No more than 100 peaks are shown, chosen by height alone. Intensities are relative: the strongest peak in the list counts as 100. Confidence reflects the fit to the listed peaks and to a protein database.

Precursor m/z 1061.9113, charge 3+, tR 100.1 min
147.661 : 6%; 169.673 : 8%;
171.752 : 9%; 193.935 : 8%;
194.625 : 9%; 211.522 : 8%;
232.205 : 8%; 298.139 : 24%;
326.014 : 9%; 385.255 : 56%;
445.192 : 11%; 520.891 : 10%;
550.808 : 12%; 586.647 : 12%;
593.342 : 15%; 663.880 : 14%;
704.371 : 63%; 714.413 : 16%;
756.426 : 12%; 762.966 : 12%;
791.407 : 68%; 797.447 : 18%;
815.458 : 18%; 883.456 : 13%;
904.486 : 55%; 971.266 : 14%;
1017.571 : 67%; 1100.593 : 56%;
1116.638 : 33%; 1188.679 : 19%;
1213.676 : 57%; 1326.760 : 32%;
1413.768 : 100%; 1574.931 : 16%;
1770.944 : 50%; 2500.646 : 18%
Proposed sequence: RTLETLTGIDLIIDDTPEAVILSGFDPIR
Certainty: 90%
Chemical formula: C142H235N35O47
Monoisotopic mass: 3182.7075 Da
Matched intensity: 77%
Protein's organism: Staphylococcus aureus
Neutral mass: 3182.712 Da
Residues the ladder does not order: R1-L6, G8-D10, I13-T16, P17-A19, G24-D26, P27-R29
Labelled peaks:
ion	m/z
int PEA	298.139
y3	385.255
int IDDT	445.192
b12^2	663.880
y6	704.371
b6	714.413
y7	791.407
b7-H2O	797.447
b7	815.458
y8	904.486
y9	1017.571
b10	1100.593
y10	1116.638
b11	1213.676
b12	1326.760
y13	1413.768
b16	1770.944

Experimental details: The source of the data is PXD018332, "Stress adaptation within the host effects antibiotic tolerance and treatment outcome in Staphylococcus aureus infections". The sample was obtained from Staphylococcus aureus. Sample conditions: extract: insoluble protein fraction, trypsin digest. The digestion used trypsin. Instrument for these spectra: Q Exactive.